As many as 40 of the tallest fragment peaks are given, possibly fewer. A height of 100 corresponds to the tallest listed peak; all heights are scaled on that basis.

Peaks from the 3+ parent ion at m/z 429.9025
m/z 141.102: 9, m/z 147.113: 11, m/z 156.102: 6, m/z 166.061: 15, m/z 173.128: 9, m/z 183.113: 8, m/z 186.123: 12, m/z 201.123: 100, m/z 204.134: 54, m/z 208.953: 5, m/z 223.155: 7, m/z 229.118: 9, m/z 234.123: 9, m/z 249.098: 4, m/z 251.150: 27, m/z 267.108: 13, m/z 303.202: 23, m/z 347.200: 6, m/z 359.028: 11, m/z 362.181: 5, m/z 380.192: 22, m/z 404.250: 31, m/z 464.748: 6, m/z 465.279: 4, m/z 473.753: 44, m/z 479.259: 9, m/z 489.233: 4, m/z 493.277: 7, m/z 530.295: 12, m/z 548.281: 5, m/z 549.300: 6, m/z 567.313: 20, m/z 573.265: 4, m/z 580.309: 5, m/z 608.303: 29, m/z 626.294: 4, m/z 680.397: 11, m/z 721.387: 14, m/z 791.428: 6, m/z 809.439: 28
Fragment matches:
- y1 +K, 147.113
- y2 +G, 204.134
- y3 +V, 303.202
- y4 +T, 404.250
- y5 +Y, 567.313
- y6 +I, 680.397
- y7 +E, 809.439
- y8(2+) +H, 473.753
- y9(2+) +I, 530.295
- b2 +DL, 229.118
- b4 +IH, 479.259
- b5 +E, 608.303
- b6 +I, 721.387
- y2-18, 186.123
- y5-18, 549.300
- y7-18, 791.428
- y8-18(2+), 464.748
- a2, 201.123
- a5, 580.309
- int IH-28, 223.155
- int HE-18, 249.098
- int IH, 251.150
- int HE, 267.108
- int IHE-18, 362.181
- int IHE, 380.192
- int LIHE, 493.277
Putative peptide: DLIHEIYTVGK
Probability: 99%
Other contenders: none in contention
Mass error: -1.1 ppm | Protein: Large ribosomal subunit protein uL30 (RPL7, P18124) | Neutral mass: 1286.686 Da

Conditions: Organism of origin: Homo sapiens. Fragmentation | HCD.